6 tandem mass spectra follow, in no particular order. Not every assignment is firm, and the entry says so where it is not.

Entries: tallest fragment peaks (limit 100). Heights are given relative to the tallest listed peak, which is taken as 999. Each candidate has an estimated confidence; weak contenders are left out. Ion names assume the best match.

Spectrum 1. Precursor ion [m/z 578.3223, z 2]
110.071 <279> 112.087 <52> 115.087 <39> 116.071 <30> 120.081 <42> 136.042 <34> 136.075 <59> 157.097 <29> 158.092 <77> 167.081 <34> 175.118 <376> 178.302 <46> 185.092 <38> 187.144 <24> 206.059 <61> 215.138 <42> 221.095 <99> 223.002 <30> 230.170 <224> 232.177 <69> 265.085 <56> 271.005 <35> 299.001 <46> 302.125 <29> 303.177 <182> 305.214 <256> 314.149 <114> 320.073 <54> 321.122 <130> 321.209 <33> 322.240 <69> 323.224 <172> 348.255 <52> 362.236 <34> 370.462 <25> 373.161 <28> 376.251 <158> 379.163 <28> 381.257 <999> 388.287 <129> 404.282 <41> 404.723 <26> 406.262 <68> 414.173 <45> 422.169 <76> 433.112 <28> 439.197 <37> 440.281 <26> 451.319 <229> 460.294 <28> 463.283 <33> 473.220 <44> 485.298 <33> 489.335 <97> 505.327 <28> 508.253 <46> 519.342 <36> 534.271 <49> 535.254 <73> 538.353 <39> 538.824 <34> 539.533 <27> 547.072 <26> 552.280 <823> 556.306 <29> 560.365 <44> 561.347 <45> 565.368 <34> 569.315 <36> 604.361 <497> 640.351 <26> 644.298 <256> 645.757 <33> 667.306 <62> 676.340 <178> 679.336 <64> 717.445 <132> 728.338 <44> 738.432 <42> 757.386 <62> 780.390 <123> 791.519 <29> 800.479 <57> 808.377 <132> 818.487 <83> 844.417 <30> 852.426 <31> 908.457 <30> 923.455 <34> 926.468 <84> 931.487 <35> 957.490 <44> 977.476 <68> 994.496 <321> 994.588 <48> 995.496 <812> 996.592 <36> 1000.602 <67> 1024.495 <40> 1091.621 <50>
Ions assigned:
175.118 → y1
439.197 → y3
552.280 → y4
667.306 → y5
780.390 → y6
376.251 → b1
489.335 → b2
604.361 → b3
717.445 → b4
818.487 → b5
158.092 → y1-NH3
321.122 → y2-NH3
422.169 → y3-NH3
534.271 → y4-H2O
535.254 → y4-NH3
800.479 → b5-H2O
348.255 → a1
569.315 → precursor-H2O²⁺
112.087 → imm(R-NH3)
305.214 → intact tag
Match: [TMTpro]-ALDLTM[Dioxidation]R (prob. 0.90)
PTMs: a TMTpro tag on the N-terminus and dioxidation on M6 | Molecular formula: C42[13C]7H87N11[15N]2O16S

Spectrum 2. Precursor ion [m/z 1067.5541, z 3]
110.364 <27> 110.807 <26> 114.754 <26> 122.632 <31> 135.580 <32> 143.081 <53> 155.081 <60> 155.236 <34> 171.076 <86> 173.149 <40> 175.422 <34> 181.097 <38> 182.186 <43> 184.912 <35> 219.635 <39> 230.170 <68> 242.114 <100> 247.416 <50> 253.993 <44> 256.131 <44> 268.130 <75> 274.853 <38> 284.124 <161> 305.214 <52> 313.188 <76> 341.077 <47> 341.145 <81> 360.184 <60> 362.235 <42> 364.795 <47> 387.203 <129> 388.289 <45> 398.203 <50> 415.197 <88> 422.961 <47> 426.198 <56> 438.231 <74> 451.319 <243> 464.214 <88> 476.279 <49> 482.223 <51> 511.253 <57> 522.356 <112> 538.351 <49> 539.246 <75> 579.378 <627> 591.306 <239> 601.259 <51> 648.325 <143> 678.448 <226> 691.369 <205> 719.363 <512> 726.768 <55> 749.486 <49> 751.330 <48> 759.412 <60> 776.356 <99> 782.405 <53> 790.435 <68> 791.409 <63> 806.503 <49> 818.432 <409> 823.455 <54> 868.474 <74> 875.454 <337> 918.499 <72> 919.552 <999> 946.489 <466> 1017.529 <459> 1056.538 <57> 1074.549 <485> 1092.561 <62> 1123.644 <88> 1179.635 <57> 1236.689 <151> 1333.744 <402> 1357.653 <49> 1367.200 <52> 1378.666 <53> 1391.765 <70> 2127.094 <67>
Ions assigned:
451.319 → y1
522.356 → y2
579.378 → y3
678.448 → y4
749.486 → y5
806.503 → y6
919.552 → y7
1123.644 → y9
1236.689 → y10
1333.744 → y11
2127.094 → y20
1092.561 → y21²⁺
362.235 → b1
476.279 → b2
591.306 → b3
648.325 → b4
719.363 → b5
818.432 → b6
875.454 → b7
946.489 → b8
1017.529 → b9
1074.549 → b10
1357.653 → b13
1056.538 → b10-H2O
691.369 → a5
790.435 → a6
918.499 → a8
143.081 → int(AA)
155.081 → int(GP)
171.076 → int(GP[Oxidation])
242.114 → int(AGP[Oxidation])
256.131 → int(GPT)
268.130 → int(P[Oxidation]GP)
284.124 → int(GP[Oxidation]P[Oxidation])
341.145 → int(GP[Oxidation]P[Oxidation]G)
398.203 → int(P[Oxidation]GAVG)
415.197 → int(PP[Oxidation]GF)
426.198 → int(P[Oxidation]GPTG)
482.223 → int(P[Oxidation]P[Oxidation]GPT)
511.253 → int(PTGPTG)
539.246 → int(P[Oxidation]P[Oxidation]GPTG)
305.214 → intact tag
Match: [TMTpro]-GNDGAVGAAGP[Oxidation]P[Oxidation]GPTGPTGPP[Oxidation]GFP[Oxidation]GAVGAK[TMTpro] (prob. 0.55); or [TMTpro]-GNDGAVGAAGPP[Oxidation]GP[Oxidation]TGPTGPP[Oxidation]GFP[Oxidation]GAVGAK[TMTpro] (prob. 0.10); or [TMTpro]-GNDGAVGAAGPP[Oxidation]GPTGP[Oxidation]TGPP[Oxidation]GFP[Oxidation]GAVGAK[TMTpro] (prob. 0.05)
Too few site-determining ions to place the modification firmly.

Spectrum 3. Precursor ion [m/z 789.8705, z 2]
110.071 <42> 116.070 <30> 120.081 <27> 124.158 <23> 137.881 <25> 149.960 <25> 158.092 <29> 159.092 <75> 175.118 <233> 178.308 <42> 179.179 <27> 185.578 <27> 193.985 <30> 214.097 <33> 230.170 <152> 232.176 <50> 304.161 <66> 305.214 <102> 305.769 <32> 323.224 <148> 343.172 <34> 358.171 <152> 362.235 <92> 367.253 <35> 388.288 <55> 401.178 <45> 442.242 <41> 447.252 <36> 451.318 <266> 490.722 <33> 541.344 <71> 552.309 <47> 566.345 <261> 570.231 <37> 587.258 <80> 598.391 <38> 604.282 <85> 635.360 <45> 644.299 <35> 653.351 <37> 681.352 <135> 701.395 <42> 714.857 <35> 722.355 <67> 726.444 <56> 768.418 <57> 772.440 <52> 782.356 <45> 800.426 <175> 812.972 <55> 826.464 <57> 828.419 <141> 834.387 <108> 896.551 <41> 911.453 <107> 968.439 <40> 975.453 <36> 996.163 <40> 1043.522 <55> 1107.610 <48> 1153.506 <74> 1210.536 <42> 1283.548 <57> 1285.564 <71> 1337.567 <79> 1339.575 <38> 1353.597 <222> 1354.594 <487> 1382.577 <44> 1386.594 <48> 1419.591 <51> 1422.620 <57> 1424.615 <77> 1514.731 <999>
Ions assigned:
175.118 → y1
304.161 → y2
604.282 → y4
362.235 → b1
552.309 → b2
681.352 → b3
828.419 → b4
975.453 → b5
158.092 → y1-NH3
401.178 → y3-NH3
587.258 → y4-NH3
834.387 → y6-CH4SO
1153.506 → y8-CH4SO
911.453 → b5-CH4SO
653.351 → a3
800.426 → a4
120.081 → imm(F)
159.092 → imm(W)
305.214 → intact tag
Match: [TMTpro]-GW[Trp->Kynurenin]EFM[Oxidation]WNER (prob. 0.90)
PTMs: a TMTpro tag on the N-terminus, oxidation to kynurenine on W2 and oxidation on M5 | Molecular formula: C65[13C]7H100N16[15N]2O20S

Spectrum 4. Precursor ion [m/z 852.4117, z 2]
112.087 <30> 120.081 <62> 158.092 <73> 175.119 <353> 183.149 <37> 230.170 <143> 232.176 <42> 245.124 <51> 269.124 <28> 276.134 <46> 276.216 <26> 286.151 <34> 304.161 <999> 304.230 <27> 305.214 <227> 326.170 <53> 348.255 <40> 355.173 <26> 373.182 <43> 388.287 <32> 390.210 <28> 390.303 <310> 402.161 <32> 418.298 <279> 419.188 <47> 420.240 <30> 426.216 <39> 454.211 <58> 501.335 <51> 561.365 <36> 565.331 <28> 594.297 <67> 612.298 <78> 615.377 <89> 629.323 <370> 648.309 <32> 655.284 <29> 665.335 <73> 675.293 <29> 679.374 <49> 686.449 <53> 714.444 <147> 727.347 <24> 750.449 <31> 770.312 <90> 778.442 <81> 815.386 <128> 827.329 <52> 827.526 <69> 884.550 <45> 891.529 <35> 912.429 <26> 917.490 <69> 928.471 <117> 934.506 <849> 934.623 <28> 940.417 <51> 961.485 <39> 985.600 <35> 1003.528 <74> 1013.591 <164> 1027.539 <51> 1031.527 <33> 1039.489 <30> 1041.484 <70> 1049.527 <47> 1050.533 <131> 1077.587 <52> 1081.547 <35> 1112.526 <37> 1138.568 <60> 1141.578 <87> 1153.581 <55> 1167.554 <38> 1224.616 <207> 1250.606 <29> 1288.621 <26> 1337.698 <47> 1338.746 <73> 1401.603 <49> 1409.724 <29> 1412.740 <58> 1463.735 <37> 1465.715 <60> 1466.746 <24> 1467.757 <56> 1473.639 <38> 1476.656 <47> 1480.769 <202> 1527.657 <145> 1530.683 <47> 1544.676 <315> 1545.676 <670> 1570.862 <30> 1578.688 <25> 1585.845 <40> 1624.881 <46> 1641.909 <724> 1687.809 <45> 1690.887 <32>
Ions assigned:
175.119 → y1
390.210 → y3
594.297 → y5
665.335 → y6
934.506 → y9
1049.527 → y10
1250.606 → y12
454.211 → b1
655.284 → b3
770.312 → b4
827.329 → b5
940.417 → b6
1039.489 → b7
1167.554 → b9
158.092 → y1-NH3
245.124 → y2-NH3
373.182 → y3-NH3
648.309 → y6-NH3
917.490 → y9-NH3
1031.527 → y10-H2O
426.216 → a1
276.134 → int(AGF)
112.087 → imm(R-NH3)
120.081 → imm(F)
305.214 → intact tag
Match: [+304.2071]-C[+45.9877]SNN[+0.9840]GLVAGFQSR (prob. 0.90)

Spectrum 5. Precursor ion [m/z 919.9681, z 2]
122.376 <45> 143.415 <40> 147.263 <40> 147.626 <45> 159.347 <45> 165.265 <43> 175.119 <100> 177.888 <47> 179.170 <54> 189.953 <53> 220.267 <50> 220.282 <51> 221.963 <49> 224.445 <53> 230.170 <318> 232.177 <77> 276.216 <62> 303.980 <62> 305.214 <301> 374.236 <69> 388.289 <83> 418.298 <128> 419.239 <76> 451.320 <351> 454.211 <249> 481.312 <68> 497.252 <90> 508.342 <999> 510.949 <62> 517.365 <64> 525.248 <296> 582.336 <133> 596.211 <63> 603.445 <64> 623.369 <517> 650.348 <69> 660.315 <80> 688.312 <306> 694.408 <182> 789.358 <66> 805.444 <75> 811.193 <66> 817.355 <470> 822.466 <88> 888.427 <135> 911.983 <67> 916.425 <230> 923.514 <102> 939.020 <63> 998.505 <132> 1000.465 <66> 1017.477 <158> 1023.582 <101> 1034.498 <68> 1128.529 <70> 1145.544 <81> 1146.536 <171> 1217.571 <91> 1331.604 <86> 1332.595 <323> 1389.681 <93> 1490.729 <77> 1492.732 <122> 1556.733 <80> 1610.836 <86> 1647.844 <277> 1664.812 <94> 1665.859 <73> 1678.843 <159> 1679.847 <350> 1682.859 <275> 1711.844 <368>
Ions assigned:
451.320 → y1
508.342 → y2
623.369 → y3
694.408 → y4
822.466 → y5
923.514 → y6
454.211 → b1
525.248 → b2
688.312 → b3
817.355 → b4
916.425 → b5
1017.477 → b6
1331.604 → b9
805.444 → y5-NH3
497.252 → a2
660.315 → a3
789.358 → a4
888.427 → a5
305.214 → intact tag
Match: [+304.2071]-C[+45.9877]AYEVTQAN[+0.9840]GK[+304.2071] (prob. 0.90)

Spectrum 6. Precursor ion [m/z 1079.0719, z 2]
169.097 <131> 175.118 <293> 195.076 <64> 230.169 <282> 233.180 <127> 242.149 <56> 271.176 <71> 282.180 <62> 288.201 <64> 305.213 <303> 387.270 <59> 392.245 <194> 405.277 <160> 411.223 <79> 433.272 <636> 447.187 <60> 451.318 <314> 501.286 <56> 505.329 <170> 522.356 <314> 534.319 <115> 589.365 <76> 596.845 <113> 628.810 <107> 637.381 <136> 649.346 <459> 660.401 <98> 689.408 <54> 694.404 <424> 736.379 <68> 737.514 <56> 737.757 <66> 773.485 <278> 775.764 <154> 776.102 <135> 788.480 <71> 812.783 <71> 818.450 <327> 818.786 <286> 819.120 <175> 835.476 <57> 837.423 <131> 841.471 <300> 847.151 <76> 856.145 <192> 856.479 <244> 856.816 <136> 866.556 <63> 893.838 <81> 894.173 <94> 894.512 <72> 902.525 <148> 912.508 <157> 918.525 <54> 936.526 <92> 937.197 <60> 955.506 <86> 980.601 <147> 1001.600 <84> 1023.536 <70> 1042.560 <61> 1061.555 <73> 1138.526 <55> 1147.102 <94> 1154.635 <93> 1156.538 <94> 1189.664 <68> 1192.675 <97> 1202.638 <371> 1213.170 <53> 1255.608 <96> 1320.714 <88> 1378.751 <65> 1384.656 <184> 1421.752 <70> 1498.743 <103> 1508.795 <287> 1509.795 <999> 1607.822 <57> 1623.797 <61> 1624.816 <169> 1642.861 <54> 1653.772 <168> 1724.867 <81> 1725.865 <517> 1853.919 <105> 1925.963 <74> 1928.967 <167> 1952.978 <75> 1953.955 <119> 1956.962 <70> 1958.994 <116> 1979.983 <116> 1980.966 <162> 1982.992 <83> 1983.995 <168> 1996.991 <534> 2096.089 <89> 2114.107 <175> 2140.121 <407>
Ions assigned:
175.118 → y1
288.201 → y2
387.270 → y3
589.365 → y5
660.401 → y6
773.485 → y7
902.525 → y8
1001.600 → y9
1320.714 → y11
1421.752 → y12
1508.795 → y13
1724.867 → y15
433.272 → b1
534.319 → b2
649.346 → b3
736.379 → b4
837.423 → b5
1156.538 → b7
1255.608 → b8
1384.656 → b9
271.176 → y2-NH3
1202.638 → y10-NH3
1138.526 → b7-H2O
405.277 → a1
447.187 → int(W[Dioxidation]VE)
305.213 → intact tag
Match: [TMTpro]-QTDSTTW[Dioxidation]VELATTVIR (prob. 0.90)
PTMs: a TMTpro tag on the N-terminus and dioxidation on W7 | Molecular formula: C87[13C]7H154N22[15N]2O33

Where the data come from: Taxon: Mus musculus. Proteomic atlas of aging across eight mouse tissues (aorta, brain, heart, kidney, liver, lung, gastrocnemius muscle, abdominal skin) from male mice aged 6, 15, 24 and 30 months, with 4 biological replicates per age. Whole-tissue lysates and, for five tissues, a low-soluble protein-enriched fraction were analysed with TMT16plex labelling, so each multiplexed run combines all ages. Peptides were generated by digestion with trypsin. The mass spectrometer used for acquisition was Orbitrap Fusion Lumos.